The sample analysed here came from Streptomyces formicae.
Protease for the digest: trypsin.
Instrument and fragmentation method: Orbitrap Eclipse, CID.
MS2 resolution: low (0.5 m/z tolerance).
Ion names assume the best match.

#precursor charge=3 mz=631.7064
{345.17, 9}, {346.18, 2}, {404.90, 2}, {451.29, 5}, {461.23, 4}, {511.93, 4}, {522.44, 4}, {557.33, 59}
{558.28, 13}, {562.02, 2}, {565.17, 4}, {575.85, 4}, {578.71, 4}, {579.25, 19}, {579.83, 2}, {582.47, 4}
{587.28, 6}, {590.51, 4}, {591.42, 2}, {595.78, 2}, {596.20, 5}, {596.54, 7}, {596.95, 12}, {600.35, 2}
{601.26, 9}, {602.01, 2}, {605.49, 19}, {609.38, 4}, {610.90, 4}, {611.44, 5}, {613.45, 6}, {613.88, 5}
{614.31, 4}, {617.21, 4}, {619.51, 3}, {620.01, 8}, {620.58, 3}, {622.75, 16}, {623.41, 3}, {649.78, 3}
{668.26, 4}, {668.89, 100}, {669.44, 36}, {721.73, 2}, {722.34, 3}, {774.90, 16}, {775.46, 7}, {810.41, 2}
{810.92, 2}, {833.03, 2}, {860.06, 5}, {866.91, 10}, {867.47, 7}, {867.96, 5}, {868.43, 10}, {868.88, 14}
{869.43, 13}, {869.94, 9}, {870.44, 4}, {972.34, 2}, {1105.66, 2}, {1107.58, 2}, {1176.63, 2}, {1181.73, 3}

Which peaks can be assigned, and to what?
668.89 = b7²⁺; 557.33 = y5; 579.25 = y11²⁺; 774.90 = b9²⁺; 558.28 = y5 13C; 345.17 = y3; 611.44 = b6²⁺; 860.06 = b11²⁺

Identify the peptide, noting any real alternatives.
[TMTpro]-K[TMTpro]ALTQADPDAVR (prob. 99%)